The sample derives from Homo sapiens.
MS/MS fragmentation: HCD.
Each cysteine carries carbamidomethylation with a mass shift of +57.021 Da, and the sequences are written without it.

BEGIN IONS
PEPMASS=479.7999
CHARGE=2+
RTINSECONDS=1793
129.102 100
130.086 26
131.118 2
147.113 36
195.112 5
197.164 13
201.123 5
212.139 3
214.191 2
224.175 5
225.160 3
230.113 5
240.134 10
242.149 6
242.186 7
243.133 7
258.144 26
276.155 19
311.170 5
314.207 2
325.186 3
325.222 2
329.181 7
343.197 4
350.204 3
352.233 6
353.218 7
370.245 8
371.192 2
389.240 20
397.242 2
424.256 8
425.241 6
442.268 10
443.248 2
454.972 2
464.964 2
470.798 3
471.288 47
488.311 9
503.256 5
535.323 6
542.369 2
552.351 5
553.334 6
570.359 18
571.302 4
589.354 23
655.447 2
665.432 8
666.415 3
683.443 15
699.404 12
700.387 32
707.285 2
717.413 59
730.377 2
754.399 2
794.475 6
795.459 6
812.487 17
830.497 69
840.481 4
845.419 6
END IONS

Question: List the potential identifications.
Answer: KLQTVLEK
Posterior probability: 99%

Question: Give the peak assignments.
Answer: 129.102 = y1-H2O; 130.086 = y1-NH3; 147.113 = y1; 201.123 = int. TV; 214.191 = a2; 224.175 = b2-H2O; 225.160 = b2-NH3; 230.113 = int. QT; 242.149 = int. LQ; 242.186 = b2; 243.133 = int. LE; 258.144 = y2-H2O; 276.155 = y2; 311.170 = int. QTV-H2O; 314.207 = int. TVL; 325.186 = int. LQT-H2O; 329.181 = int. QTV; 343.197 = int. LQT; 350.204 = y6-H2O++; 352.233 = b3-H2O; 353.218 = b3-NH3; 370.245 = b3; 389.240 = y3; 442.268 = int. LQTV; 443.248 = int. TVLE; 470.798 = parent-H2O++; 471.288 = b4; 488.311 = y4; 542.369 = a5; 552.351 = b5-H2O; 553.334 = b5-NH3; 570.359 = b5; 589.354 = y5; 655.447 = a6; 665.432 = b6-H2O; 666.415 = b6-NH3; 683.443 = b6; 699.404 = y6-H2O; 700.387 = y6-NH3; 717.413 = y6; 794.475 = b7-H2O; 795.459 = b7-NH3; 812.487 = b7; 830.497 = y7

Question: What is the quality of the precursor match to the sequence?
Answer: Calculated m/z: 479.8002; error: -0.7 ppm.

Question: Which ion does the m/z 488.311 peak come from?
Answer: What appears at m/z 488.311 is y4, namely the last 4 residues (VLEK), charge 1+.

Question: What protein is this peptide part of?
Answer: Alpha-parvin (PARVA, Q9NVD7), residues 156 to 163.